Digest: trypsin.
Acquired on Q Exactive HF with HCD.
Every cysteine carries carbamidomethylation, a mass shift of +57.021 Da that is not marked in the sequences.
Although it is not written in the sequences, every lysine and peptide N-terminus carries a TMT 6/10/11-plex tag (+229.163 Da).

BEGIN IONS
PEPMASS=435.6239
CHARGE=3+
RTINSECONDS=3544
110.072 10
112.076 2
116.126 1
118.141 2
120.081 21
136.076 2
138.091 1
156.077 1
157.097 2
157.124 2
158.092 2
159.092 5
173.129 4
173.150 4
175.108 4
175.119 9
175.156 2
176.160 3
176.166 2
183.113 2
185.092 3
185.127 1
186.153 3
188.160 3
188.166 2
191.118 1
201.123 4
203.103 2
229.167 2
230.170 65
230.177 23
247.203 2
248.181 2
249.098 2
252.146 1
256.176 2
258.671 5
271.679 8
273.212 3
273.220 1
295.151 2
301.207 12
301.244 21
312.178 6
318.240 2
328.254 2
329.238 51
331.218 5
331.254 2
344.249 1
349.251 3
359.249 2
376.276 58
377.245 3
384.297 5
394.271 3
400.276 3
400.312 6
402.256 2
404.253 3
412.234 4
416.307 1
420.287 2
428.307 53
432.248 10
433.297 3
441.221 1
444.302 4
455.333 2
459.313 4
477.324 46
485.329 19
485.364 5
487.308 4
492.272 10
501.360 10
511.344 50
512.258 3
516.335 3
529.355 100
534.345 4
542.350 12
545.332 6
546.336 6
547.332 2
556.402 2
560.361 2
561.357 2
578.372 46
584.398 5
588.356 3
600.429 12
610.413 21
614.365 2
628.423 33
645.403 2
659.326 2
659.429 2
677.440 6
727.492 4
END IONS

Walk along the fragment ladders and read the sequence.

For precursor m/z 435.6239 and charge 3+: neutral mass 1303.850 Da.

y ladder (C-terminus first), start = water + proton (19.018):
y1 376.276: +357.258 = K(+229.16)
y2 477.324: +101.048 = T
y3 578.372: +101.048 = T
y4 677.440: +99.068 = V
Taking the last y ion from MH+ leaves 627.42 = residues not identified by this step

b ladder as read from the N-terminus, with a proton (1.007) as the base:
b1 329.238: +328.231 = V with the terminal +229.16
b2 428.307: +99.069 = V
b3 529.355: +101.048 = T
b4 628.423: +99.068 = V
b5 727.492: +99.069 = V
Last b -> MH+ - H2O (whole peptide): 559.35 = residues not identified by this step

Peptide match VVTVVTTK; calc. mass 1303.848 Da.

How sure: 0.99
Fragment matches:
mz,ion
376.28,y1+
477.32,y2+
578.37,y3+
677.44,y4+
329.24,b1+
428.31,b2+
529.36,b3+
628.42,b4+
727.49,b5+
359.25,y1-NH3+
459.31,y2-H2O+
560.36,y3-H2O+
659.43,y4-H2O+
511.34,b3-H2O+
610.41,b4-H2O+
301.24,a1+
400.31,a2+
501.36,a3+
600.43,a4+
173.13,int(VT-CO)
175.11,int(TT-CO)
183.11,int(VT-H2O)
185.09,int(TT-H2O)
201.12,int(VT)
203.10,int(TT)
230.17,intact tag
Likely co-fragmented peptide: AMLVFAEHR, charge 3, m/z 434.91; its peaks: y1+ 175.12, y2+ 312.18, b2+ 432.25, y3+ 441.22, y4+ 512.26, b3+ 545.33, y5+ 659.33